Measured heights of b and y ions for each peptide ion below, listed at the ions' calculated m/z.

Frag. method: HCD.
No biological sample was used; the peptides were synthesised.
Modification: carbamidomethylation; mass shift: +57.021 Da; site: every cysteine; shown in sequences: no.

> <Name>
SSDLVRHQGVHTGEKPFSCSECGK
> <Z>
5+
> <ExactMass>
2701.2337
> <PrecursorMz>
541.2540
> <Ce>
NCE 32
Ion m/z      intensity    annotation
--------------------------------------
147.113      4175         y1
175.071      8740         b2
204.134      4546         y2
290.098      3267         b3
364.165      6450         y3
370.639      923          y6(2+)
490.749      1454         b9(2+)
493.208      1346         y4
496.215      1019         y13(3+)
536.215      7617         y9(2+)
541.901      5537         y14(3+)
580.240      8721         y5
608.813      1444         b11(2+)
682.304      1672         y18(3+)
693.295      6274         y12(2+)
708.341      2443         b19(3+)
734.337      1471         y19(3+)
740.270      7021         y6
743.819      7085         y13(2+)
812.348      3633         y14(2+)
827.302      10000        y7
890.393      1284         y16(2+)
974.371      3066         y8
1071.423     6489         y9
1385.582     1071         y12
//

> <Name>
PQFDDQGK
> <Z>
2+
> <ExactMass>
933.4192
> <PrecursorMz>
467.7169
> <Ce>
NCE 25
Ion m/z      intensity    annotation
--------------------------------------
147.113      554          y1
204.134      772          y2
226.119      5034         b2
332.193      1863         y3
373.187      513          b3
419.190      398          y7(2+)
447.220      896          y4
488.214      632          b4
562.247      1350         y5
603.241      1643         b5
709.315      10000        y6
837.374      3127         y7
//

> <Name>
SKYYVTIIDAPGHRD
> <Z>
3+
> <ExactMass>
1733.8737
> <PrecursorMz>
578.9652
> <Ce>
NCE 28
Ion m/z      intensity    annotation
--------------------------------------
134.045      2690         y1
216.134      3005         b2
290.146      428          y2
291.143      5200         y5(2+)
326.662      2688         y6(2+)
371.692      336          b6(2+)
379.198      1132         b3
384.175      701          y7(2+)
427.205      357          y3
440.717      1052         y8(2+)
484.226      1434         y4
484.776      433          b8(2+)
497.259      435          y9(2+)
542.290      1040         b9(2+)
547.783      938          y10(2+)
581.279      10000        y5
597.317      1334         y11(2+)
641.329      1227         b5
652.316      3164         y6
678.849      1571         y12(2+)
742.377      1731         b6
760.381      3201         y13(2+)
767.343      5747         y7
855.461      3289         b7
880.427      3135         y8
993.511      685          y9
1083.572     1501         b9
1094.559     1032         y10
1154.609     330          b10
//

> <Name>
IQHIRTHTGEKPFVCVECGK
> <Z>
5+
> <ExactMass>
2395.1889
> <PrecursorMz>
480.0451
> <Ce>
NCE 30
Ion m/z      intensity    annotation
--------------------------------------
147.113      2883         y1
204.134      4119         y2
242.150      2238         b2
364.165      8535         y3
376.657      714          y6(2+)
379.209      1338         b3
443.754      1456         b7(2+)
493.208      10000        y4
515.948      3018         b13(3+)
548.970      4106         b14(3+)
587.310      2732         b10(2+)
592.276      6221         y5
602.314      3538         b15(3+)
651.357      1526         b11(2+)
752.307      5513         y6
773.418      1019         b13(2+)
851.375      816          y7
//

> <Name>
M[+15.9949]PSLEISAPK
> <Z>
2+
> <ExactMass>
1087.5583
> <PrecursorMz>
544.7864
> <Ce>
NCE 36
Ion m/z      intensity    annotation
--------------------------------------
147.113      1356         y1
244.166      10000        y2
245.095      1854         b2
315.203      1484         y3
332.127      407          b3
402.235      2361         y4
445.212      59           b4
471.269      952          y9(2+)
515.319      1899         y5
574.254      527          b5
644.361      2101         y6
687.338      87           b6
757.445      1333         y7
774.370      83           b7
844.477      2103         y8
941.530      1165         y9
//

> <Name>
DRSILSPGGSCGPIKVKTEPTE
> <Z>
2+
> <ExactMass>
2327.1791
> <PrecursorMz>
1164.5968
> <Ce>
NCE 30
Ion m/z      intensity    annotation
--------------------------------------
249.108      349          y2
346.161      1824         y3
472.251      333          b4
475.203      319          y4
585.336      1587         b5
672.367      1987         b6
704.346      2026         y6
803.415      993          y7
812.927      1940         b16(2+)
876.975      2932         b17(2+)
927.499      1251         b18(2+)
931.509      558          y8
992.020      10000        b19(2+)
1040.546     458          b20(2+)
1091.070     1080         b21(2+)
1107.083     3330         y21(2+)
1397.684     531          b14
//

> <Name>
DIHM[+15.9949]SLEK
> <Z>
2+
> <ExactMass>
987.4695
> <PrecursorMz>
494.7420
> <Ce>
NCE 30
Ion m/z      intensity    annotation
--------------------------------------
147.113      2859         y1
229.118      476          b2
276.155      848          y2
366.177      2546         b3
380.687      10000        y6(2+)
389.239      210          y3
437.229      2170         y7(2+)
476.271      1398         y4
513.213      619          b4
600.245      748          b5
623.307      2688         y5
713.329      555          b6
760.366      3291         y6
842.371      1057         b7
//

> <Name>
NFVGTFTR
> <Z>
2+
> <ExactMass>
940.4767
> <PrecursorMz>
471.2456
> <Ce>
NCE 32
Ion m/z      intensity    annotation
--------------------------------------
175.119      1556         y1
262.119      2544         b2
276.167      281          y2
361.187      1519         b3
414.224      232          y7(2+)
423.235      532          y3
524.283      695          y4
581.304      10000        y5
680.373      8857         y6
827.441      767          y7
//

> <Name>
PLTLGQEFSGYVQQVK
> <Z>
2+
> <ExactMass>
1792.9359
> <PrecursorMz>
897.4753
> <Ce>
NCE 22
Ion m/z      intensity    annotation
--------------------------------------
147.113      3367         y1
211.144      3501         b2
246.181      3140         y2
312.192      8291         b3
374.240      3691         y3
425.276      5898         b4
482.297      2583         b5
502.298      5757         y4
601.367      3738         y5
610.356      4697         b6
685.341      921          y12(2+)
739.398      5986         b7
741.883      1317         y13(2+)
764.430      1226         y6
792.407      7451         y14(2+)
821.452      6011         y7
886.467      5151         b8
908.484      10000        y8
973.499      2465         b9
1055.552     8457         y9
1184.595     5454         y10
1292.652     2849         b12
1312.653     3218         y11
1369.675     8735         y12
1420.711     1383         b13
1482.759     2605         y13
1583.806     1678         y14
1647.838     1414         b15
//

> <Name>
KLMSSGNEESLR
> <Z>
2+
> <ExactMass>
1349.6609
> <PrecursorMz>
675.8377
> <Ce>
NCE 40
Ion m/z      intensity    annotation
--------------------------------------
175.119      7753         y1
242.186      1190         b2
288.203      773          y2
373.227      516          b3
375.235      2560         y3
504.278      2149         y4
633.320      721          y5
747.363      593          y6
804.385      2451         y7
891.417      3138         y8
978.449      7316         y9
1109.489     10000        y10
1222.573     3928         y11
//